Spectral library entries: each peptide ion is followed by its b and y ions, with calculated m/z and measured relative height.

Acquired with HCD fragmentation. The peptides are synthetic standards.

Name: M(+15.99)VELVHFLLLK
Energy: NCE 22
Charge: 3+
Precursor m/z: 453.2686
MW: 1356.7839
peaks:
1098.602 <30> = b9+
985.518 <20> = b8+
982.645 <4> = y8+
869.561 <19> = y7+
770.492 <58> = y6+
725.365 <14> = b6+
633.433 <167> = y5+
605.882 <272> = y10++
588.306 <23> = b5+
556.347 <1000> = y9++
549.804 <55> = b9++
493.262 <46> = b8++
491.826 <254> = y8++
489.238 <30> = b4+
486.365 <66> = y4+
436.720 <49> = b7++
435.284 <168> = y7++
385.750 <169> = y6++
376.154 <36> = b3+
373.281 <46> = y3+
363.186 <74> = b6++
317.220 <11> = y5++
260.197 <38> = y2+
247.111 <128> = b2+
147.113 <116> = y1+

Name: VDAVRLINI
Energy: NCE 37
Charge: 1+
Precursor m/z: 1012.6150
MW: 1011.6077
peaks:
798.520 <1000> = y7+
541.309 <349> = b5+
385.208 <135> = b4+
286.140 <991> = b3+
246.145 <155> = y2+
215.103 <178> = b2+

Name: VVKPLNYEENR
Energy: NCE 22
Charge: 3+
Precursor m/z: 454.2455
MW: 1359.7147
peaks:
1034.490 <48> = y8+
710.310 <163> = y5+
651.419 <98> = b6+
631.330 <473> = y10++
581.796 <1000> = y9++
547.247 <270> = y4+
517.749 <109> = y8++
472.266 <46> = b8++
418.204 <302> = y3+
407.745 <33> = b7++
355.659 <122> = y5++
326.213 <27> = b6++
289.162 <74> = y2+
199.144 <208> = b2+
175.119 <46> = y1+

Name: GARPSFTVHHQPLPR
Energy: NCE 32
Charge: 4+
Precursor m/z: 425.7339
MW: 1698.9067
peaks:
953.495 <292> = b9+
884.485 <80> = y7+
816.436 <98> = b8+
747.426 <437> = y6+
717.368 <141> = b7+
659.854 <17> = y11++
616.320 <319> = b6+
610.367 <199> = y5+
609.810 <288> = b11++
548.302 <39> = y14+++
545.781 <223> = b10++
542.804 <231> = y9++
524.623 <30> = y13+++
492.280 <119> = y8++
482.309 <1000> = y4+
477.251 <84> = b9++
469.252 <551> = b5+
442.746 <435> = y7++
406.876 <63> = b11+++
385.256 <107> = y3+
382.220 <9> = b4+
374.217 <200> = y6++
359.188 <39> = b7++
308.664 <9> = b6++
285.167 <255> = b3+
272.172 <803> = y2+
241.658 <79> = y4++
175.119 <277> = y1+
143.087 <15> = b3++
129.066 <33> = b2+

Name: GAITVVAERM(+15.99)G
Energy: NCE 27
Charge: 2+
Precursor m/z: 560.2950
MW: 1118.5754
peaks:
991.524 <9> = y9+
897.515 <43> = b9+
878.440 <353> = y8+
777.392 <309> = y7+
741.414 <3> = b8+
678.324 <1000> = y6+
612.372 <19> = b7+
579.255 <517> = y5+
541.334 <46> = b6+
522.779 <12> = b10++
508.218 <185> = y4+
496.266 <26> = y9++
449.261 <11> = b9++
442.266 <146> = b5+
439.724 <31> = y8++
389.200 <16> = y7++
379.176 <82> = y3+
343.198 <258> = b4+
339.666 <21> = y6++
242.150 <183> = b3+
223.075 <54> = y2+
129.066 <17> = b2+

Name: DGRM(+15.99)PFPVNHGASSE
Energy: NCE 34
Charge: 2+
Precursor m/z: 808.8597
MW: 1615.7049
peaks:
1224.558 <97> = b11+
1167.536 <103> = b10+
1141.527 <177> = y11+
1030.477 <583> = b9+
916.435 <312> = b8+
897.406 <749> = y9+
800.353 <418> = y8+
751.346 <280> = y14++
735.333 <93> = b14++
720.313 <658> = b6+
701.285 <395> = y7+
691.817 <211> = b13++
648.301 <635> = b12++
612.783 <1000> = b11++
587.242 <882> = y6+
584.272 <435> = b10++
515.742 <93> = b9++
476.192 <192> = b4+
450.183 <178> = y5+
409.187 <81> = b7++
329.157 <377> = b3+
322.124 <159> = y3+
235.092 <310> = y2+
148.060 <275> = y1+

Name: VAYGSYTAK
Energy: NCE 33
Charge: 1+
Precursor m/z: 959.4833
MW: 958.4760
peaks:
860.415 <415> = y8+
789.378 <913> = y7+
742.341 <128> = b7+
641.293 <128> = b6+
626.314 <843> = y6+
569.293 <374> = y5+
482.261 <766> = y4+
478.230 <176> = b5+
319.198 <1000> = y3+
218.150 <406> = y2+
171.113 <109> = b2+
147.113 <240> = y1+

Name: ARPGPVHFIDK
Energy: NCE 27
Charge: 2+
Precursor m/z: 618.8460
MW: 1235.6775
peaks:
1009.547 <286> = y9+
975.552 <284> = b9+
862.468 <227> = b8+
715.400 <170> = b7+
659.351 <81> = y5+
578.341 <159> = b6+
545.793 <1000> = b10++
522.292 <183> = y4+
505.277 <55> = y9++
488.280 <230> = b9++
431.738 <659> = b8++
375.224 <171> = y3+
358.204 <376> = b7++
262.140 <371> = y2+
228.146 <207> = b2+
147.113 <615> = y1+

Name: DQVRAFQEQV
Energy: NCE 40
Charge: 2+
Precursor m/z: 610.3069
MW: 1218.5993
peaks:
1102.528 <85> = b9+
976.521 <104> = y8+
974.469 <643> = b8+
877.453 <122> = y7+
845.426 <986> = b7+
717.368 <870> = b6+
570.299 <388> = b5+
499.262 <514> = b4+
423.217 <24> = b7++
359.188 <60> = b6++
343.161 <108> = b3+
285.653 <43> = b5++
246.145 <127> = y2+
244.093 <1000> = b2+
118.086 <277> = y1+

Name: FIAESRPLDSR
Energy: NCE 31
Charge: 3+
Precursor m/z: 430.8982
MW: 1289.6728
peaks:
587.315 <77> = y5+
572.309 <199> = y10++
515.767 <1000> = y9++
490.262 <11> = y4+
480.249 <77> = y8++
415.728 <221> = y7++
377.178 <17> = y3+
372.212 <10> = y6++
332.197 <10> = b3+
262.151 <669> = y2+
261.160 <73> = b2+
175.119 <142> = y1+

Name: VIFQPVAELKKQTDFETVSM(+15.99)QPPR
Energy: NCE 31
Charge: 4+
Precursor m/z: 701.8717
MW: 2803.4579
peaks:
1207.578 <83> = y10+
1159.096 <548> = y20++
1061.036 <47> = y18++
1060.509 <88> = y9+
1025.517 <62> = y17++
960.996 <50> = y16++
931.467 <279> = y8+
904.454 <76> = y15++
902.470 <142> = y23+++
864.776 <250> = y22+++
830.419 <946> = y7+
773.067 <618> = y20+++
731.350 <1000> = y6+
644.318 <245> = y5+
625.340 <36> = b16+++
497.283 <312> = y4+
488.287 <112> = b4+
466.237 <49> = y8++
415.713 <57> = y7++
369.224 <747> = y3+
366.179 <235> = y6++
360.228 <136> = b3+
322.663 <80> = y5++
272.172 <116> = y2+
213.160 <896> = b2+
185.116 <59> = y3++
175.119 <189> = y1+